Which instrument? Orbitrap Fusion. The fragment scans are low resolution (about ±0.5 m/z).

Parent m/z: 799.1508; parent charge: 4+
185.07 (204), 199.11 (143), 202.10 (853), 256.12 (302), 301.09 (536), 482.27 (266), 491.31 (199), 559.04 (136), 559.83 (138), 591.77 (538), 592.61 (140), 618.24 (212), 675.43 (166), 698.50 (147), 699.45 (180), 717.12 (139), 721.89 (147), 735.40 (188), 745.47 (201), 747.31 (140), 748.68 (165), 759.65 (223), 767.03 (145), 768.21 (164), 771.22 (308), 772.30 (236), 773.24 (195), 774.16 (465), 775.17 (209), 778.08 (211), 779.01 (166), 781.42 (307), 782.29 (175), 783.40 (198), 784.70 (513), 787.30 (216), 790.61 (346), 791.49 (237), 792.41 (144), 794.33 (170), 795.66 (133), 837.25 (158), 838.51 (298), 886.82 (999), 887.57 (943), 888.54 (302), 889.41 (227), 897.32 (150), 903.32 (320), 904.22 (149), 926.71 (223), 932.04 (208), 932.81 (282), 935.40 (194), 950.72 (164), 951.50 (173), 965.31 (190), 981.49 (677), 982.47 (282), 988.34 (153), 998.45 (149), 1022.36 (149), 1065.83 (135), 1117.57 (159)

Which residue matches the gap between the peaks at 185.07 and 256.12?
The gap amounts to 71.05; the matching residue is alanine (A) at residue mass 71.04.

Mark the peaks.
y1 = 185.07, b2 = 202.10, y2 = 256.12, b3 = 301.09, y4 = 482.27, y8++ = 491.31, y15+++ = 591.77, y5 = 618.24, y6 = 747.31, y13++ = 774.16, y14++ = 838.51, y15++ = 886.82, y24+++ = 903.32, b9 = 935.40, y8 = 981.49, y8 iso1 = 982.47, y19++ = 1065.83, y9 = 1117.57

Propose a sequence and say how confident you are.
1. SNVVSPTK(+8.01)NEDNGAPENSVEK(+8.01)PHEK(+8.01)PEAR(+10.01) 99%

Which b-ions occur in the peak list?
b2, b3 and b9.

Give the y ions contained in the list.
y1, y2, y4, y5, y6, y8, y9, y13, y14, y15, y19 and y24.

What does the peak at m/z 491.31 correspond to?
The annotation at m/z 491.31 is y8++, which stands for the last 8 residues (PHEKPEAR), charge 2+.

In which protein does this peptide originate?
La-related protein 4 (LARP4, Q71RC2), residues 643 to 671.